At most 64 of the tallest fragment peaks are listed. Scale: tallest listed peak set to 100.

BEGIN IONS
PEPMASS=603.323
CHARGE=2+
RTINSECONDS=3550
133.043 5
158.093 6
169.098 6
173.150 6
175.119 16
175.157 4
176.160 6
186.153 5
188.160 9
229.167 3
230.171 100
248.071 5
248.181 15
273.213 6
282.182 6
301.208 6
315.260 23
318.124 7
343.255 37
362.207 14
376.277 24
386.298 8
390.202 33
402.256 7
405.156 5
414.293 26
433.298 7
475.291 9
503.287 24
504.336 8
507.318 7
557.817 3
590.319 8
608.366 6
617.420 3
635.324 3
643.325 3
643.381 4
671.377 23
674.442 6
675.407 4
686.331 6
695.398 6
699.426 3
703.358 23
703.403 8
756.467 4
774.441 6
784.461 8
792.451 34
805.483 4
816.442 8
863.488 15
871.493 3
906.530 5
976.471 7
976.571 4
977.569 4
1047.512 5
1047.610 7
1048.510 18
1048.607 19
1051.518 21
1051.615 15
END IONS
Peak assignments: y1 = 175.12; y6 = 703.36; y7 = 816.44; b1 = 390.20; b2 = 503.29; b4 = 671.38; b5 = 784.46; b6 = 871.49; y1-NH3 = 158.09; y2-NH3 = 318.12; y3-NH3 = 405.16; y6-NH3 = 686.33; a1 = 362.21; a2 = 475.29; a4 = 643.38; a5 = 756.47; internal-LPA = 282.18; imm(C(cam)) = 133.04; cleaved tag = 230.17
Rank 1: (+229.16)-C(+57.02)LPALSC(+57.02)R (99%)
Modifications: a TMT 6/10/11-plex tag on the N-terminus, carbamidomethylation on C1 and carbamidomethylation on C7
Monoisotopic mass: 1204.6259 Da
Cleavages seen: 6 of 7
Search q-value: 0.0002
Neutral mass: 1204.631 Da
Cleavage: one end was not made by the enzyme
Stretches of unproven order: P3-A4

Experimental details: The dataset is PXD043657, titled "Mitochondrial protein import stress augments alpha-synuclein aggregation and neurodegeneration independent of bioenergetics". Biological source: Mus musculus. Experimental condition: material: spinal cord, Triton X-100 insoluble fraction; extract: 0.5% Triton X-100 insoluble fraction. The digesting enzyme was trypsin. Instrument = Orbitrap Fusion Lumos.